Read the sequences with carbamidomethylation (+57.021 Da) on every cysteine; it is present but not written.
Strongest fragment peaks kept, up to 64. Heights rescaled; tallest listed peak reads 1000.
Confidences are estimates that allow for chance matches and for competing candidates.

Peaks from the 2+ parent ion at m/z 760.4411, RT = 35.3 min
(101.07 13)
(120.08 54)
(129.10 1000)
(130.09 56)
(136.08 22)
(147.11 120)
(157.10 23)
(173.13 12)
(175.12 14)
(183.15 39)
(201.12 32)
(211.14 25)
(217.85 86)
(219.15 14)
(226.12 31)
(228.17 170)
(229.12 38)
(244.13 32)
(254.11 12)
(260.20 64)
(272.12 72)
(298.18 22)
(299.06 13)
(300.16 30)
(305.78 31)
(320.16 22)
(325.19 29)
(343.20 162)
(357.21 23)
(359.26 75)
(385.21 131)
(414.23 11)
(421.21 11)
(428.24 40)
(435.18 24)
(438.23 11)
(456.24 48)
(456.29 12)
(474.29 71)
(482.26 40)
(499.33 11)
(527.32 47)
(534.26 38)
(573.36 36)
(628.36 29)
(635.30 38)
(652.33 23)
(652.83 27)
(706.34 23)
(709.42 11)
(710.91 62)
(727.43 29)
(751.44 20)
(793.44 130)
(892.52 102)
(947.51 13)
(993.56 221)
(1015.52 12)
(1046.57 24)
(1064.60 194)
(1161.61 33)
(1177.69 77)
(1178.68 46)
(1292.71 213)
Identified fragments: no ion series assigned
Sequence: unknown

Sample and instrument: Biological source: Homo sapiens. The study characterises the protein composition of HDL particles isolated from plasma of non-diabetic hemodialysis patients and compares it with HDL from healthy potential kidney donors. Label-free quantification identifies HDL proteins that are more or less abundant in hemodialysis patients. Conditions of this sample: material: HDL from plasma; clinical group: healthy control (potential kidney donor). Digestion protease: trypsin. Acquisition instrument: Q Exactive.